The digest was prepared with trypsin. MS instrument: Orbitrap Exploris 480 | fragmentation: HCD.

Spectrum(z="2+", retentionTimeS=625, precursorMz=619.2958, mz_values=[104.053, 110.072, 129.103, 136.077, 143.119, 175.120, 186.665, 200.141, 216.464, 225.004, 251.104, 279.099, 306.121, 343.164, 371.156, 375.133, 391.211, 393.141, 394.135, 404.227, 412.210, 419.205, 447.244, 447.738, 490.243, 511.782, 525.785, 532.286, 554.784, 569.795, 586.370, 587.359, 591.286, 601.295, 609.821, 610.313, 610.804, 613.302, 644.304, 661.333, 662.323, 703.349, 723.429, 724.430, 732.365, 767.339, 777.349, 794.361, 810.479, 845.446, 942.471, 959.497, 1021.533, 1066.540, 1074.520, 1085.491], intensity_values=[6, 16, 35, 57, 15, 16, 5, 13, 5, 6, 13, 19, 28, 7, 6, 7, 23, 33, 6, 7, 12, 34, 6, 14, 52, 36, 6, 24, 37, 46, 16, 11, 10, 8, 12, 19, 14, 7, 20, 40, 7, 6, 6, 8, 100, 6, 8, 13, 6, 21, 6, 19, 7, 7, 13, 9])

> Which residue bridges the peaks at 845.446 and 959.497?
The peaks are 114.051 apart, matching asparagine (N) with residue mass 114.043.

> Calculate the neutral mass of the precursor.
1236.577 Da, calculated as (m/z − 1.00728) × 2.

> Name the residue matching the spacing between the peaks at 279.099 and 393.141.
The spacing comes out at 114.042. That corresponds to asparagine (N), residue mass 114.043.

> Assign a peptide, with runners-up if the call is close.
YDNLAEQTQR
Estimated confidence: confident

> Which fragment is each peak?
136.08 [Y immonium], 175.12 [y1], 251.10 [a2], 279.10 [b2], 343.16 [internal DNL], 375.13 [b3-18], 393.14 [b3], 404.23 [y3], 532.29 [y4], 644.30 [y5-17], 661.33 [y5], 732.37 [y6], 845.45 [y7], 942.47 [y8-17], 959.50 [y8], 1074.52 [y9]

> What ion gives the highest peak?
For m/z 732.365, the assignment is y6: the last 6 residues (AEQTQR), charge 1+.

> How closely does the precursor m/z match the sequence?
+2.9 ppm, based on a calculated m/z of 619.2940.

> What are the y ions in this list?
y1, y3, y4, y5, y6, y7, y8 and y9.

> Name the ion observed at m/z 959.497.
The m/z 959.497 peak is y8, meaning the last 8 residues (NLAEQTQR), charge 1+.